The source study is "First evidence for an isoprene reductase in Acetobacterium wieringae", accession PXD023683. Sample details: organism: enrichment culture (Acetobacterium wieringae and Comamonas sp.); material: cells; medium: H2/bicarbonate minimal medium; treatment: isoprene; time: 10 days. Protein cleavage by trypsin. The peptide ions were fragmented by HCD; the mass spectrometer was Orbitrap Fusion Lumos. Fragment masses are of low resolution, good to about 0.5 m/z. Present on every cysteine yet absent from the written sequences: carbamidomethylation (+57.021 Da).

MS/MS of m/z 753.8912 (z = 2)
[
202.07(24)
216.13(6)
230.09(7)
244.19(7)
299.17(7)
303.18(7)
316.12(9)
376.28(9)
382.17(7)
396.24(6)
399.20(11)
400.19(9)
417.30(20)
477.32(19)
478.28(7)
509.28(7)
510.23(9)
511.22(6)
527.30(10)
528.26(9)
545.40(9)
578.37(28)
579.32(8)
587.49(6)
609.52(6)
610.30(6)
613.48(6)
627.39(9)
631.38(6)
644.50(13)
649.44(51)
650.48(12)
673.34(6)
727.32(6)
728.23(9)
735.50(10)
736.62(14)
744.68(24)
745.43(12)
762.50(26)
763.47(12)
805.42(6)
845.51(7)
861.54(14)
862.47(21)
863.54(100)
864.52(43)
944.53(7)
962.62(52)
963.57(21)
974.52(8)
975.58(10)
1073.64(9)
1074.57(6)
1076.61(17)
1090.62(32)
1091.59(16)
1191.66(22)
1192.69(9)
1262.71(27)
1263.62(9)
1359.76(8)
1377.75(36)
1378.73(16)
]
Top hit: NSNTQVTIATTGTAK, secure, 99%
PTMs: none
Molecular formula: C61H107N19O25
Theoretical neutral mass: 1505.7686 Da
Error: -0.5 ppm
Intensity explained: 64%
Cleavages seen: 10 of 14
Residues the ladder does not order: N1-S2, G12-K15
Annotation: 202.07 -> b2 | 299.17 -> b3-NH3 | 316.12 -> b3 | 376.28 -> y4 | 399.20 -> b4-H2O | 417.30 -> b4 | 477.32 -> y5 | 478.28 -> y5 13C | 527.30 -> b5-H2O | 545.40 -> b5 | 578.37 -> y6 | 579.32 -> y6 13C | 587.49 -> y12-H2O++ | 627.39 -> b6-NH3 | 631.38 -> y7-H2O | 644.50 -> b6 or y13-H2O++ | 649.44 -> y7 | 650.48 -> y7 13C | 727.32 -> b7-H2O | 762.50 -> y8 | 763.47 -> y8 13C | 845.51 -> y9-H2O | 863.54 -> y9 | 864.52 -> y9 13C | 944.53 -> y10-H2O | 962.62 -> y10 | 963.57 -> y10 13C | 1073.64 -> y11-NH3 | 1074.57 -> y11-NH3 13C | 1090.62 -> y11 | 1091.59 -> y11 13C | 1191.66 -> y12 | 1192.69 -> y12 13C